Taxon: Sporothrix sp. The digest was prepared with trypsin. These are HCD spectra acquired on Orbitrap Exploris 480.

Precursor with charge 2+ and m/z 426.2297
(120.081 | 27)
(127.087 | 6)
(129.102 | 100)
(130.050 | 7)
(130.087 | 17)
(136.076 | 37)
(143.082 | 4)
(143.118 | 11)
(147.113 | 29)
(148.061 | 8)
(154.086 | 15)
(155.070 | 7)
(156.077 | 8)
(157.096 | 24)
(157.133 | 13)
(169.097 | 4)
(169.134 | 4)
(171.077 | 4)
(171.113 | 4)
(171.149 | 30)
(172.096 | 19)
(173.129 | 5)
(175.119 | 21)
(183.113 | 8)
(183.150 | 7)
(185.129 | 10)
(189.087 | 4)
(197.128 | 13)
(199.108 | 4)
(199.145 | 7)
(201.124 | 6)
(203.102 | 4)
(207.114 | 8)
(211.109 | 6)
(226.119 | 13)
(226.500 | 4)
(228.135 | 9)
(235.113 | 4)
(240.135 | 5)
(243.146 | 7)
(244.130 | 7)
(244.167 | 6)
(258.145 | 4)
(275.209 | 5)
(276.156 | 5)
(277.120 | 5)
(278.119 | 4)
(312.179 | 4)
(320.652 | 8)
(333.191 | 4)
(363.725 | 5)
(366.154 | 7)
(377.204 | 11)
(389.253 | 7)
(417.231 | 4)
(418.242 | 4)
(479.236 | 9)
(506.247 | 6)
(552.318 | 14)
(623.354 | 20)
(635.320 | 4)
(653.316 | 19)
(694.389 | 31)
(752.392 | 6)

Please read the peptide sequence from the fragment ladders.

Taking the precursor at m/z 426.2297 with its charge of 2+, we get a neutral mass of 850.445 Da.

y ions read from the C-terminal end; the starting point is water plus a proton (19.018):
y1 147.113: +128.095 = K
y2 276.156: +129.043 = E
y3 377.204: +101.048 = T
y4 506.247: +129.043 = E
y5 653.316: +147.069 = F
y6 752.392: +99.076 = V
From the final y ion to the full peptide (MH+): 99.06 = V

Match = VVFETEK, mass (calc.) = 850.444 Da.

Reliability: confident
Annotation: 120.081 (Imm-F); 129.102 (y1-H2O); 130.087 (y1-NH3); 147.113 (y1); 171.149 (a2); 199.145 (b2); 258.145 (y2-H2O); 276.156 (y2); 377.204 (y3); 506.247 (y4); 653.316 (y5); 752.392 (y6)